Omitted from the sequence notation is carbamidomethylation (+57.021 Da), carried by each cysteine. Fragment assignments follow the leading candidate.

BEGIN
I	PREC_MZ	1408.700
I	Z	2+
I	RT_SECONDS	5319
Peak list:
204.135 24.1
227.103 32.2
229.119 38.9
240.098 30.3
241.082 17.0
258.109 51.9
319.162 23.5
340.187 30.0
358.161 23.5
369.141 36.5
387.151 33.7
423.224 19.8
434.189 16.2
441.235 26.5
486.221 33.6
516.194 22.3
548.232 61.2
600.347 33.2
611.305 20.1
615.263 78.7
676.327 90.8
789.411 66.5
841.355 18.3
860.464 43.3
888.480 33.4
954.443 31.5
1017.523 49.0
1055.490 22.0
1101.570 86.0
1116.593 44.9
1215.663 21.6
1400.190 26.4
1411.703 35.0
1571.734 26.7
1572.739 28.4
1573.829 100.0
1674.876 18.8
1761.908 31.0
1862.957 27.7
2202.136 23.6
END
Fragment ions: 204.135 [y2]; 319.162 [y3]; 434.189 [y4]; 548.232 [y5]; 676.327 [y6]; 789.411 [y7]; 888.480 [y8]; 1017.523 [y9]; 1116.593 [y10]; 1215.663 [y11]; 1573.829 [y14]; 1674.876 [y15]; 1761.908 [y16]; 1862.957 [y17]; 2202.136 [y20]; 1101.570 [y20^2]; 229.119 [b2]; 358.161 [b3]; 486.221 [b4]; 615.263 [b5]; 841.355 [b7]; 954.443 [b8]; 1055.490 [b9]; 1400.190 [p-NH3^2]; 227.103 [internal EP]; 240.098 [internal EQ-H2O]; 258.109 [internal EQ]; 340.187 [internal PEL]; 369.141 [internal EEQ-H2O]; 387.151 [internal EEQ]; 441.235 [internal PELT]; 516.194 [internal EEQE]
Peptide: VEEQEPELTSTPNFVVEVIKNDDGK
Confidence in the match: very high, 99%
Other contenders: none in contention
Mods: none
Molecular formula: C122H194N30O46
Intensity explained: 85%
Backbone bonds with an ion: 19 of 24
Species: Homo sapiens
Measured neutral mass: 2815.385 Da
Residues the ladder does not order: V1-E2, P6-E7, P12-F14, G24-K25

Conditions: Sample organism: Homo sapiens. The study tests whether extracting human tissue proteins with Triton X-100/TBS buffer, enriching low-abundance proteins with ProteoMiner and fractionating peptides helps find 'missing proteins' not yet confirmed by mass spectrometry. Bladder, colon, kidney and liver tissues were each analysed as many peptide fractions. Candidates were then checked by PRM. Protease used: trypsin. These are HCD spectra.